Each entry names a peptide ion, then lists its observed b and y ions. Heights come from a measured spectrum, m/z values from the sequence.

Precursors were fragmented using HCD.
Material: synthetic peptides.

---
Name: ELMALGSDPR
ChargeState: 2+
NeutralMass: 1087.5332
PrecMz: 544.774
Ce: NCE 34
mzs: [846.414, 715.373, 644.336, 531.252, 474.231, 445.212, 374.174, 272.172, 243.134, 175.119]
intensities: [0.118, 0.152, 0.130, 0.171, 0.011, 0.037, 0.051, 1.000, 0.199, 0.145]
assignment: ["y8", "y7", "y6", "y5", "y4", "b4", "b3", "y2", "b2", "y1"]

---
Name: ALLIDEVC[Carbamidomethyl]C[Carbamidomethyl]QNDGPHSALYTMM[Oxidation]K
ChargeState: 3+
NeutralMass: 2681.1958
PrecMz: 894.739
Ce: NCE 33
mzs: [1480.656, 1251.586, 1074.496, 960.453, 689.300, 626.297, 526.236, 425.189, 345.153, 298.213, 294.148, 185.128, 147.113]
intensities: [0.099, 0.214, 0.108, 0.108, 0.123, 0.109, 0.186, 0.121, 0.111, 0.649, 0.195, 1.000, 0.212]
assignment: ["y13", "y11", "b9", "y8", "y5", "y11++", "y4", "y3", "y5++", "b3", "y2", "b2", "y1"]

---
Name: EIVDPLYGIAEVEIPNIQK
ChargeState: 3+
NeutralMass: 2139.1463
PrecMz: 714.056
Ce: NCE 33
mzs: [1310.731, 1299.683, 1200.615, 1140.626, 1071.572, 1069.589, 1000.535, 940.546, 887.451, 842.469, 841.478, 830.429, 712.435, 667.366, 599.351, 554.282, 535.298, 502.298, 457.229, 388.255, 356.721, 342.202, 300.179, 275.171, 243.134, 147.113]
intensities: [0.043, 0.019, 0.046, 0.121, 0.044, 0.129, 0.081, 0.150, 0.247, 0.074, 0.270, 0.075, 0.223, 0.084, 1.000, 0.016, 0.026, 0.043, 0.029, 0.069, 0.023, 0.018, 0.032, 0.078, 0.147, 0.064]
assignment: ["y12", "b12", "b11", "y10", "b10", "y9", "b9", "y8", "b8", "y15++", "y7", "b7", "y6", "b6", "y5", "b5", "y9++", "y4", "b4", "y3", "y6++", "b3", "y5++", "y2", "b2", "y1"]

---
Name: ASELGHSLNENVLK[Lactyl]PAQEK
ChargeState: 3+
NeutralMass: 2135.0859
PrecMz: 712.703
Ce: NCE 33
mzs: [1364.680, 1251.596, 1152.528, 1038.485, 984.572, 909.442, 885.504, 795.400, 782.902, 772.420, 682.315, 626.302, 595.283, 576.768, 572.304, 519.746, 475.251, 443.256, 404.214, 401.203, 398.203, 386.714, 288.119, 286.656, 276.155, 159.076, 147.113]
intensities: [0.081, 0.103, 0.252, 0.146, 0.042, 0.103, 0.311, 0.061, 0.012, 0.351, 0.062, 0.071, 0.077, 0.070, 1.000, 0.039, 0.061, 0.022, 0.056, 0.017, 0.018, 0.049, 0.069, 0.026, 0.033, 0.106, 0.071]
assignment: ["b13", "b12", "b11", "b10", "y8", "b9", "y7", "b8", "b14++", "y6", "b7", "b12++", "b6", "b11++", "y5", "b10++", "y4", "y7++", "y3", "b4", "b8++", "y6++", "b3", "y5++", "y2", "b2", "y1"]

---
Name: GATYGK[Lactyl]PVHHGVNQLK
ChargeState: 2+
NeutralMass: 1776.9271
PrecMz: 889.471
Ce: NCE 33
mzs: [1390.686, 1385.765, 1328.743, 1276.643, 1128.627, 1120.553, 1031.574, 983.495, 932.506, 825.442, 816.418, 795.447, 774.918, 759.876, 695.847, 693.386, 664.875, 658.388, 650.314, 564.817, 502.298, 466.757, 450.198, 393.177, 388.255, 260.197, 230.114, 147.113]
intensities: [0.059, 0.204, 0.056, 0.068, 1.000, 0.040, 0.051, 0.087, 0.224, 0.054, 0.072, 0.326, 0.097, 0.118, 0.066, 0.031, 0.065, 0.300, 0.077, 0.117, 0.100, 0.038, 0.045, 0.031, 0.040, 0.065, 0.219, 0.049]
assignment: ["b13", "y12", "y11", "b12", "y10", "b10", "y9", "b9", "y8", "y14++", "b15++", "y7", "y13++", "b14++", "b13++", "y12++", "y11++", "y6", "b6", "y10++", "y4", "y8++", "b5", "b4", "y3", "y2", "b3", "y1"]

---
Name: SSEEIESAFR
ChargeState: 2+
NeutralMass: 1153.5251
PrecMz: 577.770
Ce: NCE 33
mzs: [1067.500, 980.468, 851.426, 722.383, 609.299, 480.257, 433.157, 393.224, 322.187, 304.114, 175.119, 175.071]
intensities: [0.034, 0.372, 0.607, 0.770, 1.000, 0.544, 0.186, 0.113, 0.107, 0.107, 0.174, 0.174]
assignment: ["y9", "y8", "y7", "y6", "y5", "y4", "b4", "y3", "y2", "b3", "y1", "b2"]

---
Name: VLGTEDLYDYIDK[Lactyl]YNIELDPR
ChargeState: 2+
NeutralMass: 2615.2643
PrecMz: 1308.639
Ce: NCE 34
mzs: [1334.659, 1219.632, 1019.516, 629.325, 615.298, 272.172, 213.160, 175.119]
intensities: [0.034, 0.030, 0.033, 0.029, 0.033, 1.000, 0.028, 0.100]
assignment: ["y10", "y9", "y8", "y5", "b6", "y2", "b2", "y1"]

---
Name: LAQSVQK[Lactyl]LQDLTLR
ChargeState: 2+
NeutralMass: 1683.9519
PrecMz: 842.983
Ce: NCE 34
mzs: [1571.875, 1500.838, 1372.779, 1285.747, 1186.679, 1058.620, 858.504, 827.462, 745.420, 627.346, 617.362, 593.843, 502.335, 499.287, 400.219, 389.251, 313.187, 288.203, 185.128, 175.119]
intensities: [0.015, 0.049, 0.595, 0.342, 1.000, 0.683, 0.660, 0.027, 0.461, 0.016, 0.276, 0.031, 0.382, 0.043, 0.125, 0.225, 0.184, 0.102, 0.196, 0.292]
assignment: ["y13", "y12", "y11", "y10", "y9", "y8", "y7", "b7", "y6", "b6", "y5", "y9++", "y4", "b5", "b4", "y3", "b3", "y2", "b2", "y1"]

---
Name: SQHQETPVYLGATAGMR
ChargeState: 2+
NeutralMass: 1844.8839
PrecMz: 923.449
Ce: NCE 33
mzs: [1630.801, 1493.742, 1365.683, 1236.641, 1183.574, 1135.593, 1070.490, 1038.540, 939.472, 907.427, 815.904, 776.408, 711.306, 663.324, 610.258, 606.303, 568.300, 535.266, 481.215, 434.218, 363.181, 353.157, 306.159, 216.098, 175.119]
intensities: [0.039, 0.318, 0.456, 0.375, 0.010, 1.000, 0.016, 0.049, 0.176, 0.030, 0.175, 0.115, 0.112, 0.148, 0.172, 0.022, 0.013, 0.036, 0.183, 0.394, 0.025, 0.285, 0.007, 0.024, 0.054]
assignment: ["y15", "y14", "y13", "y12", "b10", "y11", "b9", "y10", "y9", "b8", "y15++", "y8", "b6", "y7", "b5", "y6", "y11++", "y5", "b4", "y4", "y3", "b3", "y2", "b2", "y1"]